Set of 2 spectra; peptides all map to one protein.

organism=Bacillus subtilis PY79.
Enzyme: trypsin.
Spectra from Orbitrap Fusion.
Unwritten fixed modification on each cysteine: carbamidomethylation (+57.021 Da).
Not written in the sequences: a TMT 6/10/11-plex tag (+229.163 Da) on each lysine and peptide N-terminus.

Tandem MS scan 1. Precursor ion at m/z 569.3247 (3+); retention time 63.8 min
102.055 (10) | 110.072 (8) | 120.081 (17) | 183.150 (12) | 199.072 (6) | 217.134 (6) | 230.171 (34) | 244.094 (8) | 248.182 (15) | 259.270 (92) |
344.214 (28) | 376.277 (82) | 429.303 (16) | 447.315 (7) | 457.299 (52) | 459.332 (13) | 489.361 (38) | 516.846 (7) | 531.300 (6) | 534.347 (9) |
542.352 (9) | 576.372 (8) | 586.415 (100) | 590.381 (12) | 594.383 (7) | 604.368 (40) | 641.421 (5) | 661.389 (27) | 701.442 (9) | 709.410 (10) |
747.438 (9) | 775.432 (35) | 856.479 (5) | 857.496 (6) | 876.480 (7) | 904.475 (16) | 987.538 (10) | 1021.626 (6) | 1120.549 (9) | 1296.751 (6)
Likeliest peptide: NLFGNETDPIK, probability 99%
Peak labels:
mz,ion
376.277,y1
489.361,y2
586.415,y3
701.442,y4
344.214,b1
457.299,b2
604.368,b3
661.389,b4
775.432,b5
904.475,b6
1120.549,b8
429.303,a2
576.372,a3
747.438,a5
876.480,a6
244.094,internal-NE
102.055,imm E
120.081,imm F
230.171,intact tag
Likely interfering peptide: LAQVSEEIAGTK, charge 3, m/z 568.67; its peaks: y3 534.347, b3 542.352, b4 641.421, b6 857.496

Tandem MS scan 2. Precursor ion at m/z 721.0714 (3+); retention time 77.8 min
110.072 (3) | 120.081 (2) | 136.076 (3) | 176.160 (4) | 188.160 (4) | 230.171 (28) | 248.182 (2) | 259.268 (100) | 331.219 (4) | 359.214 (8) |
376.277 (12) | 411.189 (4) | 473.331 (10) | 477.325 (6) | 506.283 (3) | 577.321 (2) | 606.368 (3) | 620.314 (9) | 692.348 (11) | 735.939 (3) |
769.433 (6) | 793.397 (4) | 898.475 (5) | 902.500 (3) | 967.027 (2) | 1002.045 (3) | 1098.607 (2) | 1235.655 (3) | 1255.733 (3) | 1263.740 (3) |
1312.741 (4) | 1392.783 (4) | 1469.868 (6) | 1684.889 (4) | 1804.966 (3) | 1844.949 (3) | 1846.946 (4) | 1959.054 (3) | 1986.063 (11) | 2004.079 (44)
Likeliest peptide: EFADTLKEYETK, probability 99%
Peak labels:
mz,ion
376.277,y1
477.325,y2
606.368,y3
769.433,y4
898.475,y5
1255.733,y6
1469.868,y8
359.214,b1
506.283,b2
577.321,b3
692.348,b4
793.397,b5
1263.740,b7
1392.783,b8
1684.889,b10
331.219,a1
120.081,imm F
136.076,imm Y
230.171,intact tag

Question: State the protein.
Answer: UPF0111 protein YkaA (ykaA, O34454).

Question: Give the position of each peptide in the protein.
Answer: EFADTLKEYETK (40-51), NLFGNETDPIK (162-172).

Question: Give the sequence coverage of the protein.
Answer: covered=23; length=205 residues; coverage=11%